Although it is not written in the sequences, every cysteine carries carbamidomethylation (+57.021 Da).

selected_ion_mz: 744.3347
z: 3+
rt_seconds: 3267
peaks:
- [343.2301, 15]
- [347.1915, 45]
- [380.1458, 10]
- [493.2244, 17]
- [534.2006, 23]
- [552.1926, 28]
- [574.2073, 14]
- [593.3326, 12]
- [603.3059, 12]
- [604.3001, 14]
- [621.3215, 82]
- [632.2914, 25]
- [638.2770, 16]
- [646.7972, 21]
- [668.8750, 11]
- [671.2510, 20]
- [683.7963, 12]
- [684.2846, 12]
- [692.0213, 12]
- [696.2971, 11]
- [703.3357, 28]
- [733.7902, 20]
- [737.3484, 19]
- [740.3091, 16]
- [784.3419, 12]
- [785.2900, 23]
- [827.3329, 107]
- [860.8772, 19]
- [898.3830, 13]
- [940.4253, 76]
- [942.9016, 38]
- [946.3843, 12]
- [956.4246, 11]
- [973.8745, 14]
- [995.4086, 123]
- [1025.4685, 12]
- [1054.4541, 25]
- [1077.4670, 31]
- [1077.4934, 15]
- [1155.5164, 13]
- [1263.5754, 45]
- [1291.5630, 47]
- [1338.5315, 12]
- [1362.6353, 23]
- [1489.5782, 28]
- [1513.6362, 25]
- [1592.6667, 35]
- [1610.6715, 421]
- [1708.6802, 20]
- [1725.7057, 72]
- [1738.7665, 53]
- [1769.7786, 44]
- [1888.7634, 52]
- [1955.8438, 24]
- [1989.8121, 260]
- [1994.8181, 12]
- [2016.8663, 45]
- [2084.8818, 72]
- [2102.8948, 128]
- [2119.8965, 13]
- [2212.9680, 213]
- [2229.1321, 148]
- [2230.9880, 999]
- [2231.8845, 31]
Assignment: KLTYDPFCEHLSYDDAEK
Reliability: 0.99
Molecular formula: C99H143N23O34S | Calculated mass: 2229.9889 Da | Share of listed intensity explained: 75% | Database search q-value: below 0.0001 | Measured neutral mass: 2229.982 Da | Residues whose order the peaks leave open: F7-C8, Y13-D14
Identified fragments: {"347.1915": "y_3", "740.3091": "y_6", "827.3329": "y_7", "940.4253": "y_8", "1077.4934": "y_9", "1513.6362": "y_12", "1610.6715": "y_13", "1725.7057": "y_14", "1888.7634": "y_15", "1989.8121": "y_16", "995.4086": "y_16++", "2102.8948": "y_17", "343.2301": "b_3", "621.3215": "b_5", "1025.4685": "b_8", "1291.5630": "b_10", "1769.7786": "b_14", "942.9016": "b_15++", "1955.8438": "b_16", "2084.8818": "b_17", "1592.6667": "y_13-H2O", "1708.6802": "y_14-NH3", "603.3059": "b_5-H2O", "604.3001": "b_5-NH3", "737.3484": "b_12-H2O++", "1263.5754": "a_10", "2230.9880": "precursor", "380.1458": "int TYD", "493.2244": "int LTYD", "534.2006": "int PFCE", "574.2073": "int FCEH", "784.3419": "int PFCEHL"}

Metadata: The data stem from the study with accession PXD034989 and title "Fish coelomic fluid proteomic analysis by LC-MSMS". Proteins were proteolysed with trypsin. Data were collected on timsTOF Pro.